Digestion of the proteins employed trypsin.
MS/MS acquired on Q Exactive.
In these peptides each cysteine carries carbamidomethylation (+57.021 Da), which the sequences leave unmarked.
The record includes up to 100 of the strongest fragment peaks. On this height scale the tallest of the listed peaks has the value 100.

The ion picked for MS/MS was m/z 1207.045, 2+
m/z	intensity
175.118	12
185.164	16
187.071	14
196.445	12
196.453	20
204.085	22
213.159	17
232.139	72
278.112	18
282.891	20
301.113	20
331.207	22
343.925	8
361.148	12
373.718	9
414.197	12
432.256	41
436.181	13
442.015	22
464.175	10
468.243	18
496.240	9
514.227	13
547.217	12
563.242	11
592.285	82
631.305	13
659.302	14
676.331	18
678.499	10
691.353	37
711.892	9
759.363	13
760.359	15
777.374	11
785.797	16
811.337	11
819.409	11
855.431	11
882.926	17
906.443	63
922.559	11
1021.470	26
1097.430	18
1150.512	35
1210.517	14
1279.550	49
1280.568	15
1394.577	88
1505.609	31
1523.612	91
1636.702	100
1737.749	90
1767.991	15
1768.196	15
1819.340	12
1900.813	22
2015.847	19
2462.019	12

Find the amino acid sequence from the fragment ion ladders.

The precursor sits at m/z 1207.045 with charge 2+, so the neutral mass is 2412.075 Da.

y series (read from the C-terminus; start 19.018, water plus a proton):
y1 175.118: +156.100 = R
y2 232.139: +57.021 = G
y3 331.207: +99.068 = V
y4 432.256: +101.049 = T
y5 592.285: +160.029 = C(+57.02)
y6 691.353: +99.068 = V
y7 819.409: +128.056 = Q
y8 906.443: +87.034 = S
y9 1021.470: +115.027 = D
y10 1150.512: +129.042 = E
y11 1279.550: +129.038 = E
y12 1394.577: +115.027 = D
y13 1523.612: +129.035 = E
y14 1636.702: +113.090 = L/I
y15 1737.749: +101.047 = T
y16 1900.813: +163.064 = Y
Last y -> MH+ (whole peptide): 512.27 = a gap of unknown composition

We read the b series from the N-terminus, starting from a proton (1.007):
b2 213.159: +212.152 = a mass that would fit L/I + V
b(n) 676.331: +463.172 = a gap of unknown composition
b(n) 777.374: +101.043 = T

Joining the ladders at b 213.159 and y 1900.813: 300.12 = a mass that would fit H + Y, or N + W

Sequence with mass gaps: (212.152 Da)(300.12 Da)YTLEDEEDSQVCTVGR. Each L may be isoleucine.

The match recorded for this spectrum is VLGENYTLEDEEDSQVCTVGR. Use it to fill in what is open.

The gap of 212.152 is VL, calculated 212.152.
The gap of 300.12 is GEN, calculated 300.107.
Its calculated mass is 2412.075 Da, and the precursor gives 2412.075.

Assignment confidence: 99%
Peak labels:
  175.118 y1
  185.164 a2
  187.071 internal-GE
  213.159 b2
  232.139 y2
  278.112 internal-NY
  301.113 internal-GEN
  331.207 y3
  414.197 internal-LGEN
  432.256 y4
  464.175 internal-GENY
  496.240 b5-NH3
  592.285 y5
  659.302 b6-NH3
  676.331 b6
  691.353 y6
  759.363 b7-H2O
  777.374 b7
  819.409 y7
  906.443 y8
  1021.470 y9
  1150.512 y10
  1279.550 y11
  1394.577 y12
  1505.609 y13-H2O
  1523.612 y13
  1636.702 y14
  1737.749 y15
  1900.813 y16